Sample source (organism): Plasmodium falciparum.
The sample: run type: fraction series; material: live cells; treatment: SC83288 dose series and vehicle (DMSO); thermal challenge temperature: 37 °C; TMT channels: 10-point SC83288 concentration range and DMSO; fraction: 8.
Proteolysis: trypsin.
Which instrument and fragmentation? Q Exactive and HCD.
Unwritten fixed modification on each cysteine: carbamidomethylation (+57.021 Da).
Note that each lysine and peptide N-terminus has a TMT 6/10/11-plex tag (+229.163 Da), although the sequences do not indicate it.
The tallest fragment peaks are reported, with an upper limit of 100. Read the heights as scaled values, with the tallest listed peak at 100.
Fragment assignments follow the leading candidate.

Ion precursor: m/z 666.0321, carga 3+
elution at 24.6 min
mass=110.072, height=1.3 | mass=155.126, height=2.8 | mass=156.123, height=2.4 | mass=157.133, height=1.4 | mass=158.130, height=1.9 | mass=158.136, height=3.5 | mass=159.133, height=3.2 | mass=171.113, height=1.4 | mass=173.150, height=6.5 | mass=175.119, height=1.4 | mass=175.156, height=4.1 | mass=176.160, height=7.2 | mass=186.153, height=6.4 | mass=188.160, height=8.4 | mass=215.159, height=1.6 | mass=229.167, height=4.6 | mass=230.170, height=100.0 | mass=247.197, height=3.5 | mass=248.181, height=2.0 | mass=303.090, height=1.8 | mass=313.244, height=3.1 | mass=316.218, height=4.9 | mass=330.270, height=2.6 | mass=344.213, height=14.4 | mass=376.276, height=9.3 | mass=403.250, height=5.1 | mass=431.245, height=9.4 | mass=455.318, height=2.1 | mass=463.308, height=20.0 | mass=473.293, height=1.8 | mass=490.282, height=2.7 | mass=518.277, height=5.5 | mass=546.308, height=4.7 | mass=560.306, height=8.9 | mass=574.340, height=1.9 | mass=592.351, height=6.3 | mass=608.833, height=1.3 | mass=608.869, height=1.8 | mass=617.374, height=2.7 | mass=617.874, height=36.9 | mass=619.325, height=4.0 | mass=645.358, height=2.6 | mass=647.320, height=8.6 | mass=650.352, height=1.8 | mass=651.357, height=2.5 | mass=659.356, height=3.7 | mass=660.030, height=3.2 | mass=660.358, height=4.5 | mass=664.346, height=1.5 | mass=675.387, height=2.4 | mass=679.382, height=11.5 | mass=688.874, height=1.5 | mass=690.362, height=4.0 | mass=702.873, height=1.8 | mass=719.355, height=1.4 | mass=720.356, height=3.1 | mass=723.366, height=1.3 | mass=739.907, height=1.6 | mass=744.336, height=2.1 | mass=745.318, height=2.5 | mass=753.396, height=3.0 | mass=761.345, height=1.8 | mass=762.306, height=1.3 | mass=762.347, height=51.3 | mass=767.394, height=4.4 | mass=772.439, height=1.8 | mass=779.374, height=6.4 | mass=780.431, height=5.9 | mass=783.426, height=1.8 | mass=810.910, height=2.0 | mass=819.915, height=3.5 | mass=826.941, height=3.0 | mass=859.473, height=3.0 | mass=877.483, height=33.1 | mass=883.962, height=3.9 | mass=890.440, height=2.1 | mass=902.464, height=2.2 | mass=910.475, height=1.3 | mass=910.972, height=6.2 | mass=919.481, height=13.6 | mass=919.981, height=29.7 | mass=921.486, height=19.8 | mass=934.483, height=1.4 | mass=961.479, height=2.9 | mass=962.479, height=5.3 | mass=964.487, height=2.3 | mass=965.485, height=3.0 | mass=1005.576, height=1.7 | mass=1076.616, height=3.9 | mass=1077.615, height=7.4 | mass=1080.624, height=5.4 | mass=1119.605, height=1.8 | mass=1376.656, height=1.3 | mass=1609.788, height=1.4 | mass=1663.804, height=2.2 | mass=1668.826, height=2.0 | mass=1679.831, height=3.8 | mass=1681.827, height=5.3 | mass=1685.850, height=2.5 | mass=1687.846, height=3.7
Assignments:
376.276: y1
463.308: y2
592.351: y3
679.382: y4
780.431: y5
877.483: y6
617.874: y7^2+
675.387: y8^2+
739.907: y9^2+
783.426: y10^2+
826.941: y11^2+
344.213: b1
431.245: b2
518.277: b3
647.320: b4
762.347: b5
1119.605: b6
560.306: b6^2+
608.833: b7^2+
659.356: b8^2+
702.873: b9^2+
767.394: b10^2+
810.910: b11^2+
574.340: y3-H2O
859.473: y6-H2O
608.869: y7-H2O^2+
744.336: b5-H2O
745.318: b5-NH3
650.352: b8-H2O^2+
316.218: a1
403.250: a2
490.282: a3
619.325: a4
660.030: precursor-H2O^3+
660.358: precursor-NH3^3+
455.318: internal KP
473.293: internal DK
230.170: tag ion
Suggested sequence: NSSEDKPTSESK
Chance of being right: 99%
Chemical formula: C75[13C]12H145N18[15N]3O31 | Theoretical neutral mass: 1995.0729 Da | Error: +0.8 ppm | Explained intensity: 61% | Bond coverage: 11 of 11 | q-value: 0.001 | Neutral mass: 1995.074 Da